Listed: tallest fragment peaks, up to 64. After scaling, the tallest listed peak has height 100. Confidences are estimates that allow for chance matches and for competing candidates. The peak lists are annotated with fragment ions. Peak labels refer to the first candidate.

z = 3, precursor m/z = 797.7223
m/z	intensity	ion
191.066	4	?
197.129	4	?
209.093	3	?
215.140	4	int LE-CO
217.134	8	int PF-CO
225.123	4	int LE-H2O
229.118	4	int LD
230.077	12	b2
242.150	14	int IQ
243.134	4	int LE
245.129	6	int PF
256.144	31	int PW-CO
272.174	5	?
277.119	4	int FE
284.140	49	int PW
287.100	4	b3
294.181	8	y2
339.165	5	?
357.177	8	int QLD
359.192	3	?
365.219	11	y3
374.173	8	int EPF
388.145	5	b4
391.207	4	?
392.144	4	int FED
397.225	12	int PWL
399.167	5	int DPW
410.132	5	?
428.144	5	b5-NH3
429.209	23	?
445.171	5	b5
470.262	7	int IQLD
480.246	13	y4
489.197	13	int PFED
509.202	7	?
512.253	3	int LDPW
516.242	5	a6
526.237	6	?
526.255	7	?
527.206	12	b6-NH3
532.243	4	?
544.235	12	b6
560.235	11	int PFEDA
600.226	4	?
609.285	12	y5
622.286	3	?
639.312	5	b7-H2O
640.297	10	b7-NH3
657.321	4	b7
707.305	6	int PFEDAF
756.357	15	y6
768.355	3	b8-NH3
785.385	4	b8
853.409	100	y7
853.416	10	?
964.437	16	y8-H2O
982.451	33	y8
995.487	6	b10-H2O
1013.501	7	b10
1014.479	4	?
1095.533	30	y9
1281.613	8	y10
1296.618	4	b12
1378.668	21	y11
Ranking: {"NDGTGVIQLDPWLEPFEDAFK": "99%"}
Mods: none
Calculated mass: 2390.1430 Da
Mass error: +0.8 ppm
Precursor neutral mass: 2390.145 Da

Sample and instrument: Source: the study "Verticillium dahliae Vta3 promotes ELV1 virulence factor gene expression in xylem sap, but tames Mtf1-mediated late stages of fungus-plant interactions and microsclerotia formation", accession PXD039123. The sample originates from Verticillium dahliae JR2. Protein cleavage by trypsin. Measured on Q Exactive HF. Fragment m/z values are singly charged equivalents where a charge could be assigned, and as recorded otherwise.